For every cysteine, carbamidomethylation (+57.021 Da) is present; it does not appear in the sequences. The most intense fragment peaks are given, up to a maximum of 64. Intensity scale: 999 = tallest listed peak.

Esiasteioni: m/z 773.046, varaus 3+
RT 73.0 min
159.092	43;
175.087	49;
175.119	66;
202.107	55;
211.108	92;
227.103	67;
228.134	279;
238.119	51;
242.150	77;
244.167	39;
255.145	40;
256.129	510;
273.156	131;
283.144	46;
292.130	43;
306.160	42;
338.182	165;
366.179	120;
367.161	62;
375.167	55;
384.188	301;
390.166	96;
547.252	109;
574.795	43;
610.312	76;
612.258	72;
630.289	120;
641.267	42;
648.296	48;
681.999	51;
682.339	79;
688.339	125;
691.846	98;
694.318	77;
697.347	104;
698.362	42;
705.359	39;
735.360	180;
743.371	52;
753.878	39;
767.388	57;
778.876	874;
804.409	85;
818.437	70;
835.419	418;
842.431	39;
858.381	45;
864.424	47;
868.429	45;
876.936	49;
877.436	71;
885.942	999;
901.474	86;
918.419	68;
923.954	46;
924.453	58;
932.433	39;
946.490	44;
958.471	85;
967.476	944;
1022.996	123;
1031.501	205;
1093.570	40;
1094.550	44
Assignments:
338.182,y2
694.318,y6
574.795,y10^2
610.312,y11^2
691.846,y12^2
735.360,y13^2
778.876,y14^2
835.419,y15^2
885.942,y16^2
967.476,y17^2
1031.501,y18^2
256.129,b2
384.188,b3
547.252,b4
648.296,b5
876.936,y16-H2O^2
877.436,y16-NH3^2
958.471,y17-H2O^2
1022.996,y18-NH3^2
238.119,b2-H2O
366.179,b3-H2O
367.161,b3-NH3
630.289,b5-H2O
743.371,b6-H2O
918.419,b8-NH3
923.954,b17-H2O^2
924.453,b17-NH3^2
228.134,a2
242.150,internal IQ
292.130,internal QY
Best hit: (fo)-NIQYTISSYAVQARPSGDRY (more likely than not, 75%)
Neutral mass: 2316.116 Da

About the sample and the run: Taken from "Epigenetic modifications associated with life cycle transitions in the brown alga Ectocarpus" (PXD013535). The sample analysed here came from Ectocarpus siliculosus. Sample conditions: strain: Ec32; material: histones from isolated nuclei; extract: acid-extracted histones, SDS-PAGE gel band, protease digest. Enzymatic digestion was performed using trypsin. The measurements used Q Exactive HF-X as the mass spectrometer and HCD for fragmentation.